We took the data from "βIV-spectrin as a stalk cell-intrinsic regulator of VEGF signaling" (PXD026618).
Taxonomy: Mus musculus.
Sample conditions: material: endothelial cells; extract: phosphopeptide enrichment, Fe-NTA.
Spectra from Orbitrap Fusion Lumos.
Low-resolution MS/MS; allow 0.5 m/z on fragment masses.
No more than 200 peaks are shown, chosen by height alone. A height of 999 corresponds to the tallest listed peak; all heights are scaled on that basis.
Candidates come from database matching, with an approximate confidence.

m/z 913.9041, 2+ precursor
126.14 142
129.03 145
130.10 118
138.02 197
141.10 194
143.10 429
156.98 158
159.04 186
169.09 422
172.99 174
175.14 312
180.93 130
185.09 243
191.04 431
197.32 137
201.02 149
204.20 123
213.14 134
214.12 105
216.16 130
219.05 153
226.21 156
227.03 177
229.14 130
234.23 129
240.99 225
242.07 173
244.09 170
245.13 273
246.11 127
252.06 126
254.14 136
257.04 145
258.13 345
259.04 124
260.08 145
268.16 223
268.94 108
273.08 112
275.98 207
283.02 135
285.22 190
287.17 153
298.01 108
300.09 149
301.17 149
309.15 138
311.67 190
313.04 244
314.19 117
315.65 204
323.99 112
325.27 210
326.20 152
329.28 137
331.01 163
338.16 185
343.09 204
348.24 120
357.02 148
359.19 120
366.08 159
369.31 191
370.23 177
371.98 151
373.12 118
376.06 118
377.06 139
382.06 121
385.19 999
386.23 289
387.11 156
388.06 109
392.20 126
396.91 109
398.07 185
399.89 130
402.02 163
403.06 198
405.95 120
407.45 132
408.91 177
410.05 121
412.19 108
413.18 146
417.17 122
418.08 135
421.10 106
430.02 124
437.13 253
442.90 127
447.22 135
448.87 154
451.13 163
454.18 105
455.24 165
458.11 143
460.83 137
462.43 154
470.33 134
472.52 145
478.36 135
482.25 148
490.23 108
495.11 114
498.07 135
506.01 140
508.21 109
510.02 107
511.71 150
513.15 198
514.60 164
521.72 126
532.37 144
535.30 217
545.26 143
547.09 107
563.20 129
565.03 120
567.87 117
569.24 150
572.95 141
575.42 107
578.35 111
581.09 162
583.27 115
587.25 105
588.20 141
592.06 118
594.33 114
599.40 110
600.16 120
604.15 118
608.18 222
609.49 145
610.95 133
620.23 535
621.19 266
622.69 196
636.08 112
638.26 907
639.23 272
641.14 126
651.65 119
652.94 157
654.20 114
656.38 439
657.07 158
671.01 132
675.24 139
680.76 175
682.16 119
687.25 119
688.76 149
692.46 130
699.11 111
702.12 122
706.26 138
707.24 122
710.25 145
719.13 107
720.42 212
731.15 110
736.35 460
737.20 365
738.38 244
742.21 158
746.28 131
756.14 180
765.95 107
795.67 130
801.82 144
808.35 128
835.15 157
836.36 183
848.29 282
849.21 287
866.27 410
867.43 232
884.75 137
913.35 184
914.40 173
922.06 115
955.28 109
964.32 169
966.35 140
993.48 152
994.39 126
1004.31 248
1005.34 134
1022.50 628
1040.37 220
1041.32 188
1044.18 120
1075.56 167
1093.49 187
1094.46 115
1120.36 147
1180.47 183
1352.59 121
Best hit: SMGTGDSAGVEVPS[Phospho]SPLR (high, 90%) / SMGTGDSAGVEVPSS[Phospho]PLR (very low, 5%)
These differ only in where the modification sits.
PTMs: phosphorylation on S14
Matched intensity: 20%
Observed mass: 1825.794 Da
Fragment ions (first sequence): 175.14 y1, 385.19 y3, 736.35 y6, 964.32 y8, 219.05 b2, 275.98 b3, 377.06 b4, 636.08 b7, 638.26 y6-98, 866.27 y8-98, 1022.50 y10-98, 1093.49 y11-98, 1352.59 y14-98, 201.02 b2-18, 258.13 b3-18, 359.19 b4-18, 746.28 b9-18, 191.04 a2, 608.18 a7, 386.23 y3 M+1, 867.43 y8-98 M+1, 1094.46 y11-98 M+1